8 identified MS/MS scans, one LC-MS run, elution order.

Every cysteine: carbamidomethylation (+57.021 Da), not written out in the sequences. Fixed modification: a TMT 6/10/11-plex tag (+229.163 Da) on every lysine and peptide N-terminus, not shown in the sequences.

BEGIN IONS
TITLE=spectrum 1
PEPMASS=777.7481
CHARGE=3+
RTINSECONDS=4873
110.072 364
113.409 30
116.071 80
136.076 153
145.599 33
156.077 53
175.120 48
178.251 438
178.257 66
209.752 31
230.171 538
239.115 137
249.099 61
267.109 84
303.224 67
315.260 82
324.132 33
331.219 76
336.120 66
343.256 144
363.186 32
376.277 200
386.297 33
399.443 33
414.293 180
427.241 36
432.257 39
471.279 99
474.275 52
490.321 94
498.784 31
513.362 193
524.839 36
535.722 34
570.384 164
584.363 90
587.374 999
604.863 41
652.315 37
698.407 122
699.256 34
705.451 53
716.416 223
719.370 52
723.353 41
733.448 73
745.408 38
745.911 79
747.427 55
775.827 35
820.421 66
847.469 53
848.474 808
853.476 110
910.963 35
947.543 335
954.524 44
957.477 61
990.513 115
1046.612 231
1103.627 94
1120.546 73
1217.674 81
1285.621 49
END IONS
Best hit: LAVGYDVVGNCTHEPNK
P(correct): 99%
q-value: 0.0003
Source protein: Radical SAM domain protein (Dhaf_1926, B8FR51)
Residues: 261-277
Marked peaks: {"immonium H": 110.072, "immonium Y": 136.076, "intact tag": 230.171, "internal-TH": 239.115, "internal-HE-H2O": 249.099, "internal-HE": 267.109, "a1": 315.260, "internal-GYD": 336.120, "b1": 343.256, "y1": 376.277, "a2": 386.297, "b2": 414.293, "y5++": 427.241, "y2": 490.321, "b3": 513.362, "b4": 570.384, "y3": 587.374, "y4-H2O": 698.407, "a5": 705.451, "y4": 716.416, "b5": 733.448, "b6": 848.474, "y5": 853.476, "b7": 947.543, "y6": 954.524, "b8": 1046.612, "b9": 1103.627, "b10": 1217.674, "y9": 1285.621}

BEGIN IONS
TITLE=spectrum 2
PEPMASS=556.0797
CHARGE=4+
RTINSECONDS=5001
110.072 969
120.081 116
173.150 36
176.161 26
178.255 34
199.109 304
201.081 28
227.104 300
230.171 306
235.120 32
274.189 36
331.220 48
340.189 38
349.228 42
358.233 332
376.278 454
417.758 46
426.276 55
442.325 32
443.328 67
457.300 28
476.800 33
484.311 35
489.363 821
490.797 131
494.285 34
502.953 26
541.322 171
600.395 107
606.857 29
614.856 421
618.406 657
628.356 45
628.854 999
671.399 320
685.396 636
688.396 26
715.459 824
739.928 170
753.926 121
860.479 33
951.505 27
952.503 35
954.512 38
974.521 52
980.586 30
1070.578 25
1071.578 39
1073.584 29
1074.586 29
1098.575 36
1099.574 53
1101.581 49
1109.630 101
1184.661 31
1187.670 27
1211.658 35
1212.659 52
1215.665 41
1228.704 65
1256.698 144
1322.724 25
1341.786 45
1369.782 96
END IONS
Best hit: TYKEEFLHPELK
P(correct): 99%
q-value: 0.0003
Source protein: Nitroreductase (Dhaf_2590, B8FVA8)
Residues: 22-33
Marked peaks: {"immonium H": 110.072, "immonium F": 120.081, "internal-PE-CO": 199.109, "internal-PE": 227.104, "intact tag": 230.171, "internal-HP": 235.120, "b1": 331.220, "internal-PEL": 340.189, "y4-H2O++": 349.228, "y4++": 358.233, "y1": 376.278, "b3-NH3++": 417.758, "b3++": 426.276, "y2": 489.363, "b4++": 490.797, "b2": 494.285, "b8+++": 502.953, "y3-H2O": 600.395, "y3": 618.406, "b6++": 628.854, "b7++": 685.396, "y4": 715.459, "b8++": 753.926, "b4": 980.586, "b5": 1109.630, "a6": 1228.704, "b6": 1256.698, "a7": 1341.786, "b7": 1369.782}

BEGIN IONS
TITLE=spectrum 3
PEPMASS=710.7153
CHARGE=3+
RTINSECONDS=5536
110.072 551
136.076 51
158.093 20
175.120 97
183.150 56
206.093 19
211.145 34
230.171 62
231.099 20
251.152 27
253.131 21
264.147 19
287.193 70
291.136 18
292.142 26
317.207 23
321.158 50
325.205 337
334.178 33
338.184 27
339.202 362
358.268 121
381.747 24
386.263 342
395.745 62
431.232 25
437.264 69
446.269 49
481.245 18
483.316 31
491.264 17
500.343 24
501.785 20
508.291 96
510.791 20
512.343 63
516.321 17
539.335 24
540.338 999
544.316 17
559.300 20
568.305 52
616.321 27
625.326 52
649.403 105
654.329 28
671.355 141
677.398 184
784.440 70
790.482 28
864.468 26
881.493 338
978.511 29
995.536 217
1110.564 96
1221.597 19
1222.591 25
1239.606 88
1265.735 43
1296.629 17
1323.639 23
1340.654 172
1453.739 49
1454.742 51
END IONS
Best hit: GVPGHLTEDNPLYGLYR
P(correct): 99%
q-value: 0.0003
Source protein: Methicillin resistance protein (Dhaf_4843, B8FZ86)
Residues: 292-308
Marked peaks: {"immonium H": 110.072, "immonium Y": 136.076, "y1-NH3": 158.093, "y1": 175.120, "internal-PL-CO": 183.150, "internal-PL": 211.145, "intact tag": 230.171, "internal-TE": 231.099, "internal-HL": 251.152, "b1": 287.193, "internal-PGH": 292.142, "y2-NH3": 321.158, "internal-LYG": 334.178, "y2": 338.184, "b5++": 339.202, "a2": 358.268, "b2": 386.263, "b6++": 395.745, "internal-PLYG": 431.232, "b7-H2O++": 437.264, "b7++": 446.269, "internal-HLTE": 481.245, "b3": 483.316, "y4-NH3": 491.264, "b8-H2O++": 501.785, "y4": 508.291, "b8++": 510.791, "a4": 512.343, "b4": 540.338, "internal-PLYGL": 544.316, "b9-H2O++": 559.300, "b9++": 568.305, "b10-H2O++": 616.321, "b10++": 625.326, "a5": 649.403, "y5-NH3": 654.329, "y5": 671.355, "b5": 677.398, "y6": 784.440, "b6": 790.482, "y7-NH3": 864.468, "y7": 881.493, "b16++": 978.511, "y8": 995.536, "y9": 1110.564, "y10-H2O": 1221.597, "y10-NH3": 1222.591, "y10": 1239.606, "y11-NH3": 1323.639, "y11": 1340.654, "y12": 1453.739, "y12 13C": 1454.742}

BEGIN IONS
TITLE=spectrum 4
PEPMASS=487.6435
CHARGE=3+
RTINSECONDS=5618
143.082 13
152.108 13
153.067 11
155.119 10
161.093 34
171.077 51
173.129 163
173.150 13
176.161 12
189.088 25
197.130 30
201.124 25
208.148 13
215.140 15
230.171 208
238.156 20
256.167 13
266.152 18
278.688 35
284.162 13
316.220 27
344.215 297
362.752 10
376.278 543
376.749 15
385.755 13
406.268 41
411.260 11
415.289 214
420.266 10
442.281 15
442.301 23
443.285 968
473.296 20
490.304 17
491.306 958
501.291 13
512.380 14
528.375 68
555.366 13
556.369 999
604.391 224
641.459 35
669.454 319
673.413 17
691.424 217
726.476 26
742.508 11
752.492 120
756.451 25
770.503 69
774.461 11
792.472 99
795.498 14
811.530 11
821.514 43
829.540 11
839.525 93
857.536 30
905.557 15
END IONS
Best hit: NVLLTSIDK
P(correct): 99%
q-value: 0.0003
Source protein: NADH-quinone oxidoreductase subunit B (nuoB, B8FRK6)
Residues: 19-27
Marked peaks: {"internal-TS-CO": 161.093, "internal-TS-H2O": 171.077, "internal-SI-CO": 173.129, "internal-TS": 189.088, "internal-LT-H2O": 197.130, "internal-SI": 201.124, "internal-LT": 215.140, "intact tag": 230.171, "a1": 316.220, "b1": 344.215, "y1": 376.278, "a2": 415.289, "b2": 443.285, "y2-H2O": 473.296, "y2": 491.306, "a3": 528.375, "b3": 556.369, "y3": 604.391, "a4": 641.459, "b4": 669.454, "y4-H2O": 673.413, "y4": 691.424, "a5": 742.508, "b5-H2O": 752.492, "b5": 770.503, "y5-H2O": 774.461, "y5": 792.472, "a6": 829.540, "b6-H2O": 839.525, "b6": 857.536, "y6": 905.557}

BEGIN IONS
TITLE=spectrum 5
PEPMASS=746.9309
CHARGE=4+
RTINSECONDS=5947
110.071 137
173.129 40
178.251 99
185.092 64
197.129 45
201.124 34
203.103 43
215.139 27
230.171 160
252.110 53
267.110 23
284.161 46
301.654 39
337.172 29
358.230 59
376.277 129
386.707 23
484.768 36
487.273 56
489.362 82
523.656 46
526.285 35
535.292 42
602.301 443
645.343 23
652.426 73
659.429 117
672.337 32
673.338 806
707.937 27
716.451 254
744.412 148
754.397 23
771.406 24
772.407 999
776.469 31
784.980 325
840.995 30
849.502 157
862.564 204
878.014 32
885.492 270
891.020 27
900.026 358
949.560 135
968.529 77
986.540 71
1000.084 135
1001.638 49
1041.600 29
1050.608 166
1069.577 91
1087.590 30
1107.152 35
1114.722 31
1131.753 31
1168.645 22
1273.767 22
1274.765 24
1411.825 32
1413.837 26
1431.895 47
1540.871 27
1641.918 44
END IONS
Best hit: QEDAVITTVTEHNSVLRPLYLK
P(correct): 99%
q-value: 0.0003
Source protein: cysteine desulfurase (Dhaf_3910, B8FSD7)
Residues: 85-106
Marked peaks: {"immonium H": 110.071, "internal-TV-CO": 173.129, "internal-TT-H2O": 185.092, "internal-IT-H2O": 197.129, "internal-TV": 201.124, "internal-TT": 203.103, "internal-IT": 215.139, "intact tag": 230.171, "internal-HN": 252.110, "internal-EH": 267.110, "b1": 358.230, "y1": 376.277, "b2": 487.273, "y2": 489.362, "y11+++": 523.656, "b3": 602.301, "a4": 645.343, "y3": 652.426, "y9++": 659.429, "b4": 673.338, "y10-NH3++": 707.937, "y10++": 716.451, "a5": 744.412, "b5-H2O": 754.397, "b5": 772.407, "y11-NH3++": 776.469, "y11++": 784.980, "y12-NH3++": 840.995, "y12++": 849.502, "y5": 862.564, "b6": 885.492, "y13-H2O++": 891.020, "y13++": 900.026, "y14++": 949.560, "b7-H2O": 968.529, "b7": 986.540, "y15++": 1000.084, "y6-NH3": 1001.638, "y16-H2O++": 1041.600, "y16++": 1050.608, "b8-H2O": 1069.577, "b8": 1087.590, "y17++": 1107.152, "y7-NH3": 1114.722, "y7": 1131.753, "b9-H2O": 1168.645, "y10": 1431.895}

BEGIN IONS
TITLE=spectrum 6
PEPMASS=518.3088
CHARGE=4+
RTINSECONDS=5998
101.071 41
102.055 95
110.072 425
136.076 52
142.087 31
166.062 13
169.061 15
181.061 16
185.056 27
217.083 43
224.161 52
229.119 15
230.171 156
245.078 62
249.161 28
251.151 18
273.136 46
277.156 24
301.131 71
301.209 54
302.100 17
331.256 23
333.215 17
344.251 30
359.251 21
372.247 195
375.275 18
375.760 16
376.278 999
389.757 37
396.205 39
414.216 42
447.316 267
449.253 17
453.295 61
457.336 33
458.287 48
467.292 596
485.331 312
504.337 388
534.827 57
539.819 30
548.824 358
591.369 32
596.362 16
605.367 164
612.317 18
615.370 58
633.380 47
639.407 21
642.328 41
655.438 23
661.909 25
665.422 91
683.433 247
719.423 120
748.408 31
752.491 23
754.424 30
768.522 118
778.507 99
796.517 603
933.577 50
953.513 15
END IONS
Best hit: AALPTIHYLIDEGAK
P(correct): 99%
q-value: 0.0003
Source protein: Phosphoglycerate kinase (pgk, B8FXW2)
Residues: 41-55
Marked peaks: {"immonium E": 102.055, "immonium H": 110.072, "immonium Y": 136.076, "internal-DE-CO": 217.083, "y2++": 224.161, "internal-ID": 229.119, "intact tag": 230.171, "internal-DE": 245.078, "internal-YL-CO": 249.161, "internal-IH": 251.151, "internal-HY-CO": 273.136, "internal-YL": 277.156, "internal-HY": 301.131, "b1": 301.209, "internal-DEG": 302.100, "a2": 344.251, "y1-NH3": 359.251, "b2": 372.247, "y1": 376.278, "internal-IHY": 414.216, "y2": 447.316, "internal-PTIH": 449.253, "a3": 457.336, "b7-H2O++": 458.287, "b7++": 467.292, "b3": 485.331, "y3": 504.337, "b8-H2O++": 539.819, "b8++": 548.824, "b9-H2O++": 596.362, "b9++": 605.367, "internal-PTIHY": 612.317, "y4-H2O": 615.370, "y4": 633.380, "a5": 655.438, "b10++": 661.909, "b5-H2O": 665.422, "b5": 683.433, "b11++": 719.423, "y5": 748.408, "a6": 768.522, "b6-H2O": 778.507, "b6": 796.517, "b7": 933.577}

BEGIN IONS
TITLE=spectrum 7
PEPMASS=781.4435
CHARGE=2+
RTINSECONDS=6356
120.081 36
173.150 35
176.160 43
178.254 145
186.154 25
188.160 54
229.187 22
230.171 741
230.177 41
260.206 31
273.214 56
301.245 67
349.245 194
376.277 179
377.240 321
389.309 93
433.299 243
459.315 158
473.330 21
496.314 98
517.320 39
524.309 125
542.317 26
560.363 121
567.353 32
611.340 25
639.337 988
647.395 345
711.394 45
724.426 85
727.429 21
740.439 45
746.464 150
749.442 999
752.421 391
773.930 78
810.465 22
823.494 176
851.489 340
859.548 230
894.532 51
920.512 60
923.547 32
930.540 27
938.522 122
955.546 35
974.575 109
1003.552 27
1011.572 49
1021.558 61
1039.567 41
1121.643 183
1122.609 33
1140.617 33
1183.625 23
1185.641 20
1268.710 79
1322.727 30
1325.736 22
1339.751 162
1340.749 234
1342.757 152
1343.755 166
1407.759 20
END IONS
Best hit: FFDLVSTM(+15.99)K
P(correct): 99%
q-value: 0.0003
Source protein: Aminotransferase (Dhaf_2403, B8FTJ7)
Residues: 20-28
Marked peaks: {"immonium F": 120.081, "intact tag": 230.171, "a1": 349.245, "y1": 376.277, "b1": 377.240, "y2-CH4SO": 459.315, "a2": 496.314, "b2": 524.309, "y3-CH4SO": 560.363, "a3": 611.340, "b3": 639.337, "y4-CH4SO": 647.395, "y4": 711.394, "a4": 724.426, "y5-CH4SO": 746.464, "p-CH4SO++": 749.442, "b4": 752.421, "y5": 810.465, "a5": 823.494, "b5": 851.489, "y6-CH4SO": 859.548, "b6-H2O": 920.512, "y6": 923.547, "b6": 938.522, "y7-CH4SO": 974.575, "a7": 1011.572, "b7-H2O": 1021.558, "b7": 1039.567, "y8-CH4SO": 1121.643, "b8-CH4SO": 1122.609, "y8": 1185.641}

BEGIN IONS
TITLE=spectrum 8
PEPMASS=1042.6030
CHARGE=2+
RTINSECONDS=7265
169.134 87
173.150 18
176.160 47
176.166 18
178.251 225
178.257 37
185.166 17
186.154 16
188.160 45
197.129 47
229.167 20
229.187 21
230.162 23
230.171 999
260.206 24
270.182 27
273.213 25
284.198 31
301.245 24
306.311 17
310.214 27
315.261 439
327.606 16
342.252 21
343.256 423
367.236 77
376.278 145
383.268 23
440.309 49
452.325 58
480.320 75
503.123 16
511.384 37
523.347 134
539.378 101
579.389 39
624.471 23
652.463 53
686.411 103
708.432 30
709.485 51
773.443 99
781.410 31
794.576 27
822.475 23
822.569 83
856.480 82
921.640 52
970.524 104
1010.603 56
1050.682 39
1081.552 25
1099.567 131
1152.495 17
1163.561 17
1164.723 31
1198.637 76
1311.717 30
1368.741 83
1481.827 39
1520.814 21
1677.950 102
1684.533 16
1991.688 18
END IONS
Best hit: IPVLGLVENM(+15.99)SYFK
P(correct): 99%
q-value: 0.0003
Source protein: Iron-sulfur cluster carrier protein (Dhaf_1985, B8FRB0)
Residues: 199-212
Marked peaks: {"intact tag": 230.171, "internal-VLG": 270.182, "internal-LGL": 284.198, "internal-PVL": 310.214, "a1": 315.261, "b1": 343.256, "internal-PVLG": 367.236, "y1": 376.278, "internal-VLGL": 383.268, "b2": 440.309, "internal-PVLGL": 480.320, "a3": 511.384, "y2": 523.347, "b3": 539.378, "internal-PVLGLV": 579.389, "a4": 624.471, "b4": 652.463, "y3": 686.411, "b5": 709.485, "y4": 773.443, "a6": 794.576, "b6": 822.569, "y5-CH4SO": 856.480, "b7": 921.640, "y6-CH4SO": 970.524, "p-CH4SO++": 1010.603, "b8": 1050.682, "y7-CH4SO": 1099.567, "y7": 1163.561, "b9": 1164.723, "y8-CH4SO": 1198.637, "y9-CH4SO": 1311.717, "y10-CH4SO": 1368.741, "y11-CH4SO": 1481.827, "y13-CH4SO": 1677.950}

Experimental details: Sample origin: Desulfitobacterium hafniense DCB-2. Sample details: strain: DCB-2; material: cells; extract: OFF-Gel peptide fraction; fraction: 05. Protease for the digest: trypsin. Which instrument and fragmentation? Orbitrap Fusion Lumos and HCD.